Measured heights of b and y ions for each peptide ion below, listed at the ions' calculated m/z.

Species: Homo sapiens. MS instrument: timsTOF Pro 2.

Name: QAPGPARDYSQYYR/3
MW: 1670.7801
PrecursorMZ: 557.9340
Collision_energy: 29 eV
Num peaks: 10
501.246 22 y3
522.249 5 b10++
611.286 8 y9++
629.304 9 y4
659.812 13 y10++
688.323 14 y11++
716.336 12 y5
736.849 100 y12++
772.368 19 y13++
879.400 13 y6

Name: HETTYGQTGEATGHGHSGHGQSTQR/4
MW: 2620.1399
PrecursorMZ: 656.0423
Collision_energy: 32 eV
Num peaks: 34
267.109 41 b2
404.225 38 y3
435.712 27 y8++
469.204 78 b4
488.212 36 b9++
491.257 40 y4
547.758 36 y10++
576.269 84 y11++
588.252 38 b11++
619.316 34 y5
632.267 85 b5
644.798 100 y12++
673.309 65 y13++
676.337 48 y6
689.289 32 b6
723.833 53 y14++
759.351 79 y15++
813.396 39 y7
817.348 28 b7
823.873 85 y16++
852.383 46 y17++
870.418 33 y8
902.907 50 y18++
918.395 15 b8
957.450 29 y9
966.936 29 y19++
975.417 48 b9
995.447 24 y20++
1076.979 37 y21++
1094.509 38 y10
1104.459 27 b10
1151.530 60 y11
1175.496 6 b11
1345.610 16 y13

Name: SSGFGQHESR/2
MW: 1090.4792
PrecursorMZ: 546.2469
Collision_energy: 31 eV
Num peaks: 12
232.093 92 b3
379.161 42 b4
391.194 57 y3
528.253 100 y4
564.241 48 b6
656.311 39 y5
701.300 42 b7
713.333 48 y6
830.343 53 b8
860.401 75 y7
917.422 49 y8
1004.454 80 y9

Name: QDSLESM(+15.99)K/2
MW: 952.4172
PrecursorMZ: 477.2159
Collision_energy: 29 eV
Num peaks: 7
381.180 44 y3
510.223 100 y4
573.251 62 b5
623.307 31 y5
710.339 52 y6
807.319 36 b7
825.366 31 y7

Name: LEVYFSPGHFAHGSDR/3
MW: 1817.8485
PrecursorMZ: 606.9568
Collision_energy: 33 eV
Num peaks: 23
243.134 37 b2
342.202 29 b3
377.178 29 y3
434.199 27 y4
463.715 41 y8++
492.226 67 y9++
505.266 33 b4
540.752 76 y10++
571.258 57 y5
584.268 59 y11++
589.287 41 b10++
642.295 82 y6
657.802 40 y12++
739.334 100 y13++
788.868 42 y14++
789.364 67 y7
836.419 26 b7
853.390 31 y15++
926.423 29 y8
983.444 13 y9
1080.497 13 y10
1167.529 39 y11
1314.597 13 y12

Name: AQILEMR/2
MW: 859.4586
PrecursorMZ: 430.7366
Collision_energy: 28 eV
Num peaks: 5
306.159 71 y2
435.202 16 y3
548.286 73 y4
661.370 100 y5
789.429 17 y6

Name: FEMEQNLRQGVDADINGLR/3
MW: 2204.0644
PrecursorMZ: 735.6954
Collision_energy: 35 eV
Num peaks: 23
277.118 64 b2
408.159 36 b3
459.267 37 y4
515.270 53 y10++
537.201 32 b4
572.352 37 y5
579.299 40 y11++
617.288 18 b10++
657.350 58 y12++
665.260 39 b5
666.822 80 b11++
687.378 38 y6
713.892 51 y13++
758.416 81 y7
770.913 37 y14++
834.942 36 y15++
873.442 24 y8
892.387 41 b7
899.464 45 y16++
964.984 100 y17++
972.511 53 y9
1029.505 51 y18++
1029.532 14 y10

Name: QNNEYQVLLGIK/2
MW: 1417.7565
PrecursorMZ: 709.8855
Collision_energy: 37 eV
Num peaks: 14
260.197 26 y2
317.218 41 y3
357.152 40 b3
430.302 85 y4
486.194 33 b4
543.386 20 y5
642.455 75 y6
649.258 41 b5
770.513 53 y7
933.577 100 y8
989.469 52 b8
1062.619 26 y9
1102.553 22 b9
1176.662 21 y10

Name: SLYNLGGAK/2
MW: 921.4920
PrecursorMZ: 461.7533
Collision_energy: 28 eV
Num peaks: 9
275.171 5 y3
332.193 14 y4
445.277 22 y5
478.230 9 b4
559.320 35 y6
591.314 5 b5
705.357 3 b7
722.383 100 y7
835.467 5 y8

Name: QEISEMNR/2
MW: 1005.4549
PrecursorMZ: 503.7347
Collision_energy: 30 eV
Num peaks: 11
258.108 2 b2
289.162 6 y2
371.193 3 b3
420.202 16 y3
458.225 1 b4
549.245 18 y4
587.267 2 b5
636.277 100 y5
749.361 50 y6
832.351 2 b7
878.404 13 y7

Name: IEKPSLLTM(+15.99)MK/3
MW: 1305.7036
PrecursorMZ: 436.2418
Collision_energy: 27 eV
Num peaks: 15
278.153 88 y2
320.164 100 y5++
376.706 75 y6++
425.189 46 y3
468.748 62 y8++
526.236 12 y4
532.796 59 y9++
555.314 70 b5
597.317 86 y10++
639.320 76 y5
668.398 79 b6
752.404 84 y6
839.437 77 y7
882.529 29 b8
936.489 97 y8

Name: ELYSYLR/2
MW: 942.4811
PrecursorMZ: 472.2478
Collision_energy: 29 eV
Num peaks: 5
288.203 9 y2
451.266 21 y3
538.298 100 y4
701.362 58 y5
814.446 8 y6

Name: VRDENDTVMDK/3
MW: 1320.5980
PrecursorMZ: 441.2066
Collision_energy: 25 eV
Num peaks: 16
250.627 47 b4++
262.140 54 y2
307.648 47 b5++
365.162 49 b6++
371.204 39 b3
393.180 100 y3
411.687 53 y7++
492.249 53 y4
500.246 84 b4
593.296 60 y5
611.772 42 y10++
614.289 67 b5
708.323 30 y6
729.316 33 b6
830.364 31 b7
929.432 28 b8